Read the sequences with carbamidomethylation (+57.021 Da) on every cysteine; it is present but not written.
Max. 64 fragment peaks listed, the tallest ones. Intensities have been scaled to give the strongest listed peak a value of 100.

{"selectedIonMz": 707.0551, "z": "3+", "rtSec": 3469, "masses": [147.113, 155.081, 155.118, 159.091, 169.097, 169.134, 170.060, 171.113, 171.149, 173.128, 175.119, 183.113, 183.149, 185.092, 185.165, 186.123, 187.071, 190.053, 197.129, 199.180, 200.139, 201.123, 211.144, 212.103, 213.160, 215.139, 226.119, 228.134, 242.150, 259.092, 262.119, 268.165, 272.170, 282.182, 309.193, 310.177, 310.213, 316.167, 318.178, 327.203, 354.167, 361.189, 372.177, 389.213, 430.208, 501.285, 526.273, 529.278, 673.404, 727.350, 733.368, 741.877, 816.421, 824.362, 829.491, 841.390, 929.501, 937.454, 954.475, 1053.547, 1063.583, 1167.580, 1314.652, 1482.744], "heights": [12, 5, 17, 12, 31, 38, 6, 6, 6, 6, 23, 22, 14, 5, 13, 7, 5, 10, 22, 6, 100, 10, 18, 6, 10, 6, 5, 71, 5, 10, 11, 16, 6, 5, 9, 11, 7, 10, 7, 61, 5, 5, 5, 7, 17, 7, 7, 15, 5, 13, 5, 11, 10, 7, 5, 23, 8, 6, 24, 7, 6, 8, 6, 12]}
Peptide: NLVLPVPAFNVINGGSHAGNK as its M+1 isotope, 90%
Modifications: none
Elemental formula: C95H152N28O27
Theoretical neutral mass: 2117.1382 Da
Backbone bonds with an ion: 14 of 20
Order taken from the database: N1-L2, L4-V6, P7-A8, G14-S16
Peak identities: 147.113 y1, 169.097 int PA, 169.134 int PV-CO, 183.149 int LP-CO, 185.165 int LV-CO, 197.129 int PV, 200.139 a2, 211.144 int LP, 213.160 int LV, 228.134 b2, 262.119 int FN, 268.165 int VPA, 309.193 b3-H2O, 310.177 b3-NH3, 310.213 int VLP, 316.167 int PAF, 318.178 y3, 327.203 b3, 361.189 int FNV, 389.213 y4, 430.208 int PAFN, 526.273 y5, 529.278 int PAFNV, 727.350 y8, 733.368 y15-NH3++, 741.877 y15++, 824.362 y9-NH3, 841.390 y9, 929.501 b19++, 937.454 y10-NH3, 954.475 y10, 1053.547 y11, 1167.580 y12, 1314.652 y13, 1482.744 y15

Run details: Digestion enzyme: trypsin. Peptides were fragmented with HCD.